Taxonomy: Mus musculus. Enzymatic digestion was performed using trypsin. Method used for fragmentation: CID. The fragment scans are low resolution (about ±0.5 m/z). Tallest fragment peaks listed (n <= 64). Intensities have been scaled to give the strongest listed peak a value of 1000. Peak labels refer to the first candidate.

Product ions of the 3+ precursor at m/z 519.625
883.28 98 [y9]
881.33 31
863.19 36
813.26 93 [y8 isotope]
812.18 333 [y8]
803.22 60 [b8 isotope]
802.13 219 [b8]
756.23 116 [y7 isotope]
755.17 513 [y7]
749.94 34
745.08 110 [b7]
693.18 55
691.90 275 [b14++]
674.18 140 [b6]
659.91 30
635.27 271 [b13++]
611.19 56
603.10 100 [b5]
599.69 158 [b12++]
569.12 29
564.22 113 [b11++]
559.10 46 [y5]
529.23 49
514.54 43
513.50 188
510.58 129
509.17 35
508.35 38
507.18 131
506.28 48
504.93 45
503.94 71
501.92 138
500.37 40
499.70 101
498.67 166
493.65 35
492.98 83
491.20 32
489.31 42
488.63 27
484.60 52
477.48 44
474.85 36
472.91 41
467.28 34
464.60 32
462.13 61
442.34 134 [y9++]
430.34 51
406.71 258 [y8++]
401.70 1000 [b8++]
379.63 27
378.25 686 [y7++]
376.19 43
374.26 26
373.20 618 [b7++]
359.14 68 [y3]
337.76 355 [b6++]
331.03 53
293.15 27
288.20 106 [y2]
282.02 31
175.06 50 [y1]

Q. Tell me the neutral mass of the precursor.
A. First m/z − 1.00728, then × 3: 1555.853 Da.

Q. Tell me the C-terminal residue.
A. Arginine (R).

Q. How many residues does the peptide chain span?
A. A total of 15 residues.

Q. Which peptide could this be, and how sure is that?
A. (tmt)-SAGSAAAGPVEAAIR
Match confidence: 0.99

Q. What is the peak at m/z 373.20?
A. Assignment for m/z 373.20: b7++, i.e. the first 7 residues (SAGSAAA), charge 2+.

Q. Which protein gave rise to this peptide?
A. BolA-like protein 1 (Bola1, Q9D8S9), residues 23 to 37.

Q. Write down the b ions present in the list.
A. b5, b6, b7, b8, b11, b12, b13 and b14.

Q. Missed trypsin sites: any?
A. The peptide contains none.